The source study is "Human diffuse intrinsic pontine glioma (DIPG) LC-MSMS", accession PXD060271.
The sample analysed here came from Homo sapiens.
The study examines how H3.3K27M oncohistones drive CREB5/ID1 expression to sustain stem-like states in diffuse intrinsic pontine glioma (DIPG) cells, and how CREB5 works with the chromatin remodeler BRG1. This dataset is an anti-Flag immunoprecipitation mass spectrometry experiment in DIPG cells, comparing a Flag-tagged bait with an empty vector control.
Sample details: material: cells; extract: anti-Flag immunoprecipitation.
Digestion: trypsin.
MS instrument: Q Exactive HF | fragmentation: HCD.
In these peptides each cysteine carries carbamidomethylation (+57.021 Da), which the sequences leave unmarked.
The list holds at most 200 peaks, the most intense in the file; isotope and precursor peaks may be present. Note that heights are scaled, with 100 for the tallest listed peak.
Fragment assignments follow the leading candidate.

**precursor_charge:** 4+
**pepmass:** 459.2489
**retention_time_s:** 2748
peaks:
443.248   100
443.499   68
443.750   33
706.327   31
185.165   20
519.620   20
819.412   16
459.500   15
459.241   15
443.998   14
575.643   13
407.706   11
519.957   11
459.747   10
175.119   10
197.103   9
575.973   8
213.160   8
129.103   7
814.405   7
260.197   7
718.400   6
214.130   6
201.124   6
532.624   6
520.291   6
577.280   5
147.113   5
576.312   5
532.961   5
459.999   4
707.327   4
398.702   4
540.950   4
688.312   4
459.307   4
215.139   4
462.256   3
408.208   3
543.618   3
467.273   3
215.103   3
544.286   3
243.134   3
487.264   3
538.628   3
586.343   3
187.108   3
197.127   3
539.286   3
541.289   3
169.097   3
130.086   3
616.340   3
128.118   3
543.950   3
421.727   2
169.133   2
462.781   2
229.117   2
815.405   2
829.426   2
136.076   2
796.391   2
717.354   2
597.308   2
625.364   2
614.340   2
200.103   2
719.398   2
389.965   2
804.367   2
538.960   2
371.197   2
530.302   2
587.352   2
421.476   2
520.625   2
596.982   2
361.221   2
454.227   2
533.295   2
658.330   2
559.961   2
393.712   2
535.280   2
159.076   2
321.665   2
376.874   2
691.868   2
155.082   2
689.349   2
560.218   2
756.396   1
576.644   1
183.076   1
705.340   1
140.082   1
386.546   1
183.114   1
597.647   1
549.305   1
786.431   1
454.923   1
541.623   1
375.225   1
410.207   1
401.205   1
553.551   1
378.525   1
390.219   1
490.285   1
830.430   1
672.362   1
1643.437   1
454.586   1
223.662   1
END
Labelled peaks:
mz,ion
147.113,y1+ +K
260.197,y2+ +L
375.225,y3+ +D
462.256,y4+ +S
577.280,y5+ +D
706.327,y6+ +E
819.412,y7+ +L
410.207,y7++
549.305,y14+++
129.103,y1-H2O+
130.086,y1-NH3+
688.312,y6-H2O+
401.205,y7-H2O++
321.665,b6-H2O++
443.248,precursor-CH4SO++++
443.499,precursor-CH4SO++++ isotope
443.750,precursor-CH4SO++++ 2nd isotope
443.998,precursor-CH4SO++++ 3rd isotope
707.327,y6+ isotope
Best candidate: STM(ox)KPVQKVLEDSDLK
How sure: confident
Modifications: oxidation on M3
Error: +6.1 ppm
Explained intensity: 46%
Bonds covered: 8 of 15
Protein match: Endoplasmic reticulum chaperone BiP (HSPA5, P11021)
Location: 337-352
Order not shown by the fragments: S1-T2, M3-V9